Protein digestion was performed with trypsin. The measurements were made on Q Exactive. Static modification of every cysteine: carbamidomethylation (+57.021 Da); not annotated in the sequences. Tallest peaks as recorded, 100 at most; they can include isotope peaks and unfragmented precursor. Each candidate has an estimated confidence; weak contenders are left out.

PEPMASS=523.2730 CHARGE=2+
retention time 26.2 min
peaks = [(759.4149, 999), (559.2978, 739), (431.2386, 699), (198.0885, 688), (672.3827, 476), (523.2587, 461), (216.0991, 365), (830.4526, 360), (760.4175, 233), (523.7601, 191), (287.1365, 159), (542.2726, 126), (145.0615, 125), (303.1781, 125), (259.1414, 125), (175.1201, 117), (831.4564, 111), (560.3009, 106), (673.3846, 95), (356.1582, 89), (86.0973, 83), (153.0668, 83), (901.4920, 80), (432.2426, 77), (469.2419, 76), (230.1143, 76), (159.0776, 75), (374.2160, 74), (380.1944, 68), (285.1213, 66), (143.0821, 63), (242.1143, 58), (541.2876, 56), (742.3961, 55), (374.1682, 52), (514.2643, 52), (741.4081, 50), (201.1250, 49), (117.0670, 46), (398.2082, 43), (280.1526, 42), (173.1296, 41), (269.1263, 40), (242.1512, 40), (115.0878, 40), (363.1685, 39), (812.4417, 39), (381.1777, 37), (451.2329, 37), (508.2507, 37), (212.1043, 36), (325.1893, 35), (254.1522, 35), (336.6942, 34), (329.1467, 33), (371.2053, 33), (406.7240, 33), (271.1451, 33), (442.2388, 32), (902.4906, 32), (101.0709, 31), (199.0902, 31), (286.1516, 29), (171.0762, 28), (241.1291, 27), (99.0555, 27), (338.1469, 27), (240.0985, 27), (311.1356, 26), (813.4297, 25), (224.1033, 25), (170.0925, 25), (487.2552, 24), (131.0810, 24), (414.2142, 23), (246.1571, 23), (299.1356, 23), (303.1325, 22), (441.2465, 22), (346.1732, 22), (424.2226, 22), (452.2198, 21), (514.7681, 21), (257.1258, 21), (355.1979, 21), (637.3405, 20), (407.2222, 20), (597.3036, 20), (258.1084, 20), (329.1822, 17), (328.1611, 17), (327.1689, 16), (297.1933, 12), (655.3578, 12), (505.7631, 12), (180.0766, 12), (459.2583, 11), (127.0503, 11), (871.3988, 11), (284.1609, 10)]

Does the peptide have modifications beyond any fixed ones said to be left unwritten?
No, none.

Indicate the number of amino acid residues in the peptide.
Length: 12 residues.

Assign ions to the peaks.
L/I immonium: 86.10
Q immonium: 101.07
AA-CO internal: 115.09
a2: 117.07
b2-H2O: 127.05
SA-CO internal: 131.08
AA internal: 143.08
b2: 145.06
SA internal: 159.08
SL-CO internal: 173.13
y1: 175.12
b3-H2O: 198.09
b3-H2O+i: 199.09
SL internal: 201.13
SAA-H2O internal: 212.10
b3: 216.10
SAA internal: 230.11
LQ internal: 242.15
y2: 246.16
QGA internal: 257.13
a4: 259.14
b4-H2O: 269.13
y6^2: 280.15
y3-NH3: 286.15
b4: 287.14
y3: 303.18
SLQ internal: 329.18
y7^2: 336.69
a5: 346.17
b5-H2O: 356.16
y8-H2O^2: 371.21
b5: 374.17
y4: 374.22
y9-H2O^2: 406.72
y9-H2O^2+i: 407.22
y5-NH3: 414.21
y5: 431.24
y5+i: 432.24
y10-H2O^2: 442.24
a6: 459.26
b6-H2O: 469.24
b6: 487.26
y6-NH3: 542.27
y6: 559.30
y6+i: 560.30
b7-H2O: 597.30
y7-NH3: 655.36
y7: 672.38
y7+i: 673.38
y8-H2O: 741.41
y8: 759.41
y8+i: 760.42
y9-H2O: 812.44
y9-NH3: 813.43
y9: 830.45
y9+i: 831.46
y10: 901.49
y10+i: 902.49

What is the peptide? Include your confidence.
#1 GSAASLQGAGAR [0.99]

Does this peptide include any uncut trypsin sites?
No.

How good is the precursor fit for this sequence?
Calc. m/z 523.2729, error +0.2 ppm.

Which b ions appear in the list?
b2, b3, b4, b5 and b6.